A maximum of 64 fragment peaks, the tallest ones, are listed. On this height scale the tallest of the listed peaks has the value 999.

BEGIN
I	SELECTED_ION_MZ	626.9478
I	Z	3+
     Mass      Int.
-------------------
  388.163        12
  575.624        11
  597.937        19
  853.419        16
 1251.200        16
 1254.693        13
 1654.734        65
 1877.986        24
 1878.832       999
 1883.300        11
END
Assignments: no ion series assigned
Proposed sequence: no reliable match
Precursor neutral mass: 1877.822 Da

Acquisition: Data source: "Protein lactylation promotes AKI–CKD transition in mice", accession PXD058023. Sample source (organism): Mus musculus. Sample conditions: material: kidney. Digest: trypsin. The experiment used timsTOF Pro as its mass spectrometer. The software merged each recognised isotope cluster into one peak at charge 1.